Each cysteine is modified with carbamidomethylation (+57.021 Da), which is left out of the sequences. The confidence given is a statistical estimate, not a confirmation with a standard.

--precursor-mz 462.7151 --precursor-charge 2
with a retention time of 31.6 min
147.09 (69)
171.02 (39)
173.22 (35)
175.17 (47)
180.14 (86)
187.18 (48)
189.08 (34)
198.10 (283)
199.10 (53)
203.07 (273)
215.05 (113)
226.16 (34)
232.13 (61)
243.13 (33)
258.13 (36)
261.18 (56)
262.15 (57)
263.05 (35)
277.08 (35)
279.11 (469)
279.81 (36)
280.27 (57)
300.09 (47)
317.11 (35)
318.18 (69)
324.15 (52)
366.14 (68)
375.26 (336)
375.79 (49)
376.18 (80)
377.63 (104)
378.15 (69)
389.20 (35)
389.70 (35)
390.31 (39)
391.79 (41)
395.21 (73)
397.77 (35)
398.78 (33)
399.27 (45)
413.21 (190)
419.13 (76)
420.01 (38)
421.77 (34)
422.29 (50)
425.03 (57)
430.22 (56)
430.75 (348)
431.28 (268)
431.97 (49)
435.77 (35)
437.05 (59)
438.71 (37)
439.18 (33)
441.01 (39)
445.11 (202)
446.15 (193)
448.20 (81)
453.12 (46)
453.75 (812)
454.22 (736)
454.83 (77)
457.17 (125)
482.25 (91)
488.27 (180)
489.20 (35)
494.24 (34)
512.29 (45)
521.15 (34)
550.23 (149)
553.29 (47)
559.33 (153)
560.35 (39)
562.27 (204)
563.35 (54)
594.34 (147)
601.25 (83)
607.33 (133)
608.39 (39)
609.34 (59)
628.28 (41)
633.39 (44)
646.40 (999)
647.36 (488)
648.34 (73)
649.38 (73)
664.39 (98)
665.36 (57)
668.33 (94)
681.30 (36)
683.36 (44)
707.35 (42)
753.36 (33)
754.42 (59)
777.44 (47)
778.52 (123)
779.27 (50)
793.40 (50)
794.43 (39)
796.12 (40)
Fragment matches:
* 147.09 = y1 +K
* 318.18 = y3 +GN
* 375.26 = y4 +G
* 488.27 = y5 +L
* 559.33 = y6 +A
* 646.40 = y7 +S
* 777.44 = y8 +M
* 279.11 = b2 +M(+15.99)M
* 366.14 = b3 +S
* 550.23 = b5 +AL
* 607.33 = b6 +G
* 664.39 = b7 +G
* 453.75 = prec-H2O²⁺
* 489.20 = y5 13C
* 560.35 = y6 13C
* 608.39 = b6 13C
* 647.36 = y7 13C
Best candidate: M(+15.99)MSALGGNK (confidence 65%); or MM(+15.99)SALGGNK (confidence 35%)
Too few site-determining ions to place the modification firmly.
Organism: Prymnesium parvum

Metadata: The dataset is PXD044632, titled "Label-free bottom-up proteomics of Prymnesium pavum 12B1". Sampled organism(s): Prymnesium parvum. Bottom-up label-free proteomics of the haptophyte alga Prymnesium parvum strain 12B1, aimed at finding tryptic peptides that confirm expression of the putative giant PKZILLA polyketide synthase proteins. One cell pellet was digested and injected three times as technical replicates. Conditions of this sample: strain: 12B1; material: lyophilized cell pellet; extract: tryptic peptides (urea/SDS lysate). Proteolytic enzyme: trypsin. The peptide ions were fragmented by CID; the mass spectrometer was Orbitrap Fusion. MS2 resolution: low (0.5 m/z tolerance).